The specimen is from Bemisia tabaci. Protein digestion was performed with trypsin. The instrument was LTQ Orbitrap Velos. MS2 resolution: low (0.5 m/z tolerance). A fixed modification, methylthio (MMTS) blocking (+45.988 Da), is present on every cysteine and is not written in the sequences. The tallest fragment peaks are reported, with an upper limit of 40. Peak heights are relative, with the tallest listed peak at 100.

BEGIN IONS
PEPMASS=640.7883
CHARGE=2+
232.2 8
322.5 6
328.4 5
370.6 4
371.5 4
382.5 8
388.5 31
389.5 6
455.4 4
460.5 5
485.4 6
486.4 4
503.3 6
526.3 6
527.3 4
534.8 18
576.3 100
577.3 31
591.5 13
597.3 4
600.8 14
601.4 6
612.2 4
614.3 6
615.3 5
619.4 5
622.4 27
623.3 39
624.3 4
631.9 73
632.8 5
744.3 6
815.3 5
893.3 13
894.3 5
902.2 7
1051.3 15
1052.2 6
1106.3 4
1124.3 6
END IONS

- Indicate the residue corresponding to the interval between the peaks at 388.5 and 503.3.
  Gap of 114.8 observed, consistent with residue mass 115.0 for aspartate (D).

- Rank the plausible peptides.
  VLCSAEEDRGR
Confidence in the match: secure

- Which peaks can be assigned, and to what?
  precursor-H2O 2+ (631.9), y_3 (388.5), y_9 2+ (534.8), y_9-NH3 (1051.3), b_8 (893.3), y_10 2+ (591.5), y_2 (232.2), y_5-H2O (614.3), y_6-NH3 (744.3), y_4 (503.3), y_9-NH3 13C (1052.2), y_3 13C (389.5), y_4-H2O (485.4), y_8 2+ (460.5), b_8 13C (894.3), y_7-NH3 (815.3), b_10 (1106.3)

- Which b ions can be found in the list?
  b8 and b10.

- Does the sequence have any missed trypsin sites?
  Missed cleavages: 1; C-terminal to R9.